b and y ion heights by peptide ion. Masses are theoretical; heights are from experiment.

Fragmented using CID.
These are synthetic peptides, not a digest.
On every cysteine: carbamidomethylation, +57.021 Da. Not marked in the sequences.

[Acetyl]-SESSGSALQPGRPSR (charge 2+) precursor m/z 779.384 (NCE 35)
259.092 1 b2
346.124 6 b3
359.204 22 y3
399.222 3 y7++
433.157 4 b4
455.764 6 y8++
490.178 4 b5
491.283 8 y9++
515.305 3 y4
534.799 5 y10++
563.310 10 y11++
572.326 1 y5
577.210 7 b6
606.826 10 y12++
648.247 5 b7
648.813 2 b13++
650.342 100 y13++
669.379 37 y6
714.863 10 y14++
761.331 50 b8
797.438 4 y7
910.522 4 y8
981.559 2 y9
1068.591 1 y10
1125.612 2 y11
1199.565 20 b12
1383.650 7 b14

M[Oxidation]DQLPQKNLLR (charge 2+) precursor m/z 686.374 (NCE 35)
263.070 6 b2
288.203 3 y2
391.128 28 b3
401.287 3 y3
434.772 5 y7++
486.234 2 b8++
491.314 2 y8++
504.212 16 b4
515.330 11 y4
542.776 1 b9++
555.343 53 y9++
601.265 1 b5
612.857 4 y10++
643.425 6 y5
771.484 3 y6
868.536 100 y7
971.461 1 b8
981.620 10 y8
1084.546 2 b9
1109.679 1 y9
1197.630 4 b10

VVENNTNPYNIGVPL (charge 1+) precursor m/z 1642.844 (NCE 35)
771.363 2 b7
872.488 5 y8
1031.479 3 b9
1087.578 1 y10
1145.522 4 b10
1258.606 47 b11
1315.664 6 y12
1414.696 100 b13

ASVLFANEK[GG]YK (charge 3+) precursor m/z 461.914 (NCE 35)
159.076 6 b2
258.145 4 b3
310.176 7 y2
371.229 6 b4
398.203 5 y5++
433.722 7 y6++
507.256 44 y7++
518.297 3 b5
552.314 5 y3
563.798 40 y8++
589.334 1 b6
613.332 100 y9++
656.848 19 y10++
681.357 2 y4
795.400 3 y5
866.437 3 y6
1013.505 4 y7
1126.589 1 y8

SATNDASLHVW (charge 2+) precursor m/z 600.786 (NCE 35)
205.097 11 y1
260.124 6 b3
304.166 12 y2
356.692 1 y6++
374.167 2 b4
441.224 40 y3
449.207 2 b9++
471.227 6 y8++
489.194 22 b5
498.741 6 b10++
521.751 100 y9++
554.309 17 y4
557.270 5 y10++
560.231 12 b6
641.341 45 y5
647.263 2 b7
712.378 30 y6
760.347 10 b8
827.405 19 y7
897.406 15 b9
941.448 21 y8
996.474 32 b10
1042.495 19 y9

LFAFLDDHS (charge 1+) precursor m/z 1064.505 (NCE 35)
332.197 2 b3
358.136 4 y3
473.163 10 y4
479.265 4 b4
586.247 10 y5
592.349 3 b5
707.376 5 b6
733.315 20 y6
804.352 23 y7
822.403 14 b7
951.421 3 y8
959.462 100 b8

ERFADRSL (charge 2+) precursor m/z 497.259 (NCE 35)
219.134 1 y2
286.151 2 b2
375.235 19 y3
388.196 9 b6++
431.712 13 b7++
433.219 100 b3
490.262 4 y4
561.299 4 y5
619.283 17 b5
708.367 10 y6

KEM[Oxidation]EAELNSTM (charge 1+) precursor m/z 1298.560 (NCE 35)
405.180 2 b3
452.181 3 y4
534.223 7 b4
565.265 4 y5
605.260 16 b5
694.308 7 y6
734.303 46 b6
765.345 17 y7
847.387 92 b7
894.387 3 y8
961.430 66 b8
1041.423 15 y9
1048.462 59 b9
1149.509 100 b10
1170.465 17 y10

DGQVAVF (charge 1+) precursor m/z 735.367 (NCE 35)
301.114 2 b3
400.183 5 b4
435.260 2 y4
471.220 20 b5
570.288 100 b6

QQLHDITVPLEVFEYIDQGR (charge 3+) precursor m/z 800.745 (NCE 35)
232.140 4 y2
254.137 2 b4++
257.124 2 b2
294.659 2 y5++
311.651 1 b5++
360.199 29 y3
368.193 1 b6++
370.208 4 b3
376.190 2 y6++
440.712 4 y7++
468.251 5 b8++
475.226 64 y4
507.267 2 b4
514.246 8 y8++
516.777 4 b9++
563.780 2 y9++
573.319 7 b10++
588.310 45 y5
622.294 10 b5
628.301 23 y10++
637.841 29 b11++
684.843 22 y11++
687.375 31 b12++
733.370 100 y12++
735.378 13 b6
751.373 87 y6
760.909 18 b13++
782.904 37 y13++
825.430 24 b14++
833.428 2 y14++
836.426 10 b7
880.416 41 y7
889.970 4 y15++
906.962 11 b15++
935.495 75 b8
947.483 6 y16++
963.504 18 b16++
1016.013 81 y17++
1021.017 41 b17++
1027.484 61 y8
1032.547 2 b9
1072.555 5 y18++
1085.047 24 b18++
1113.557 13 b19++
1126.553 13 y9
1136.584 1 y19++
1145.631 5 b10
1255.595 7 y10
1274.674 5 b11
1368.679 2 y11
1373.742 4 b12
1465.732 8 y12

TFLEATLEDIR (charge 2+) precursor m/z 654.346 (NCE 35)
249.123 22 b2
288.203 7 y2
362.207 13 b3
403.230 20 y3
473.746 6 y8++
491.250 18 b4
530.288 29 y9++
532.273 49 y4
562.287 16 b5
603.822 3 y10++
645.357 100 y5
663.335 4 b6
746.404 55 y6
776.419 14 b7
817.441 56 y7
905.461 9 b8
946.484 46 y8
1020.488 5 b9
1059.568 49 y9
1133.573 5 b10

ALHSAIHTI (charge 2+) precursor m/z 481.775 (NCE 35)
185.128 2 b2
233.150 13 y2
322.187 26 b3
365.703 17 b7++
370.208 8 y3
389.714 100 y7++
409.219 8 b4
416.227 58 b8++
446.256 6 y8++
554.330 6 y5
593.341 9 b6
641.362 29 y6
730.399 15 b7
778.421 7 y7

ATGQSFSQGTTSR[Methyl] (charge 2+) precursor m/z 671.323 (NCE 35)
189.135 2 y1
230.114 2 b3
276.167 6 y2
358.172 8 b4
377.214 10 y3
445.204 7 b5
449.225 3 y8++
478.262 9 y4
492.741 3 y9++
535.283 57 y5
556.770 14 y10++
585.281 100 y11++
592.273 15 b6
635.805 11 y12++
663.342 99 y6
679.305 2 b7
750.374 69 y7
807.363 12 b8
864.385 3 b9
897.442 44 y8
965.432 3 b10
984.474 63 y9
1066.480 5 b11
1112.533 2 y10
1153.512 5 b12
1169.555 11 y11

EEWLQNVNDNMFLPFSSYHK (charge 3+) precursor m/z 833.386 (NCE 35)
433.214 22 y7++
445.172 4 b3
447.235 2 y3
489.756 12 y8++
534.267 4 y4
558.256 4 b4
563.290 6 y9++
621.299 7 y5
628.810 2 y10++
685.832 8 y11++
686.314 10 b5
743.345 15 y12++
768.367 8 y6
800.357 55 b6
849.901 25 y14++
865.420 25 y7
899.426 7 b7
906.922 100 y15++
970.952 76 y16++
978.504 10 y8
1013.469 2 b8
1027.494 37 y17++
1120.533 26 y18++
1125.573 3 y9
1128.496 5 b9
1176.523 2 b19++
1242.539 1 b10
1373.579 2 b11
1485.683 1 y12
1520.647 3 b12
1633.732 1 b13